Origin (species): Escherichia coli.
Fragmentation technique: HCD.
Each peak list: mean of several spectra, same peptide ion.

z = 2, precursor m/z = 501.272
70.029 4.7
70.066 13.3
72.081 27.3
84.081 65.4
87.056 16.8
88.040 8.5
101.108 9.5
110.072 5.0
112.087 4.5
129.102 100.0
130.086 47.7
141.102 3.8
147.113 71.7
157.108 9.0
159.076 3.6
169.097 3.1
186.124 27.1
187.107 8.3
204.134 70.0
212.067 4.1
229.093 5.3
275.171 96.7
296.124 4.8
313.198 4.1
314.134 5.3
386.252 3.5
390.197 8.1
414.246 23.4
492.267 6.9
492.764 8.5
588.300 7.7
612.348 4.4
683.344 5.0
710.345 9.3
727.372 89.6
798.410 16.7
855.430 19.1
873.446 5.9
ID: RGVTPTDAGK, 99%
Modifications: none | Elemental formula: C41H72N14O15 | Theoretical neutral mass: 1000.5302 Da | Protein: Nitrogen assimilation regulatory protein nac (nac, Q47005) | Residues: 53-62 | Residues whose order the peaks leave open: R1-V3, P5-T6
Annotation:
mz,ion
70.07,P immonium
72.08,V immonium
84.08,K-NH3 immonium
88.04,D immonium
101.11,K immonium
112.09,R-NH3 immonium
129.10,y1-H2O
130.09,y1-NH3
147.11,y1
186.12,y2-H2O
187.11,y2-NH3
204.13,y2
275.17,y3
296.12,int. PTD-H2O
313.20,b3
314.13,int. PTD
386.25,a4
390.20,y4
414.25,b4
492.27,precursor-H2O(2+)
492.76,precursor-H2O(2+) isotope
588.30,y6
612.35,b6
710.35,b7-NH3
727.37,b7
798.41,b8
855.43,b9